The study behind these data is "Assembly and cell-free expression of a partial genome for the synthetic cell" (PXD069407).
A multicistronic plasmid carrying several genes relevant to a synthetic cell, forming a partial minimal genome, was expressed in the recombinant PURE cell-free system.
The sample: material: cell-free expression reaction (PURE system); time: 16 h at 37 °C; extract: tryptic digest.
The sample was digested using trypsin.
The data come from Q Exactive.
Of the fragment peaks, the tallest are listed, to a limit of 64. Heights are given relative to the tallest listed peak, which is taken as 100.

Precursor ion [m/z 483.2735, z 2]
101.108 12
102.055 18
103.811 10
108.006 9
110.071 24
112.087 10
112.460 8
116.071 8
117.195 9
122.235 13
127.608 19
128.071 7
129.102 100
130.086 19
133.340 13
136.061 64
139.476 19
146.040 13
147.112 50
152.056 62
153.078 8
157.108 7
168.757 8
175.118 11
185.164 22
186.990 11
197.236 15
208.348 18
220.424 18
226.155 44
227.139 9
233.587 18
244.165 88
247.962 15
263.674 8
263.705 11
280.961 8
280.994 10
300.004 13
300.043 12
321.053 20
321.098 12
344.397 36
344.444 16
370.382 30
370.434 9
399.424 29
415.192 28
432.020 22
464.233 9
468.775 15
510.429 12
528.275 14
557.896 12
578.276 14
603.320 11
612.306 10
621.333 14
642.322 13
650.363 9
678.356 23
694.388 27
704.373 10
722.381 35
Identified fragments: 129.102 (y1-H2O), 244.165 (y2), 147.112 (y1), 226.155 (y2-H2O), 722.381 (b6), 694.388 (a6), 130.086 (y1-NH3), 621.333 (b5), 101.108 (K immonium), 603.320 (b5-H2O), 704.373 (b6-H2O), 112.087 (R-NH3 immonium), 227.139 (y2-NH3)
Candidates, best first:
1) RVYTTTPK: likely
Observed mass: 964.532 Da